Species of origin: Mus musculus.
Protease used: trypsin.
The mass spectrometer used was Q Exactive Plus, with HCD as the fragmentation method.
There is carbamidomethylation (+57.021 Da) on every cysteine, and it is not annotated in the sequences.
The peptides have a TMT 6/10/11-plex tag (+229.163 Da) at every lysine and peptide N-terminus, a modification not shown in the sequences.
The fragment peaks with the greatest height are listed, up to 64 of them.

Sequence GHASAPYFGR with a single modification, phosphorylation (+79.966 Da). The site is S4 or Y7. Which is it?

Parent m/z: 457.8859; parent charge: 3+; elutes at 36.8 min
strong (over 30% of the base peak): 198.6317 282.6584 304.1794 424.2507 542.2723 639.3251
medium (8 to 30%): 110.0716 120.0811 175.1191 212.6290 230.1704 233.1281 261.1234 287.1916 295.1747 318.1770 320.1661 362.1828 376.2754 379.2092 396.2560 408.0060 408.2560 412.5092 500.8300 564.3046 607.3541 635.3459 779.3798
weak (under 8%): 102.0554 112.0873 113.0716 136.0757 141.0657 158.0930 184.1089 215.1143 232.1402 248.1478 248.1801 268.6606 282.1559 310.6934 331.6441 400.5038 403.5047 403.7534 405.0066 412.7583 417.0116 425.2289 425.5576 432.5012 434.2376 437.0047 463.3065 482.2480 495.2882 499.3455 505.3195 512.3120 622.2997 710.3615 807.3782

The ion evidence from y5^2 at 320.1661, y4 at 542.2723 and y5 at 639.3251 matches a modified S4 and not a modification on Y7. Site assignment: S4 (GHAS(ph)APYFGR).

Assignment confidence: secure, 99%
Annotation: imm(H) 110.07 | imm(R-NH3) 112.09 | imm(F) 120.08 | imm(Y) 136.08 | y1-NH3 158.09 | y1 175.12 | b2^2 212.63 | y2-NH3 215.11 | tag ion 230.17 | y2 232.14 | internal PY-CO 233.13 | b3^2 248.15 | internal PY 261.12 | b4-H3PO4^2 282.66 | b1 287.19 | b5-H3PO4^2 318.18 | y5^2 320.17 | b4^2 331.64 | y3-NH3 362.18 | y3 379.21 | a2 396.26 | b2 424.25 | parent-H3PO4^3 425.23 | b3 495.29 | y4 542.27 | b4-H3PO4 564.30 | y5-NH3 622.30 | b5-H3PO4 635.35 | y5 639.33 | y6 710.36 | y7-H3PO4 779.38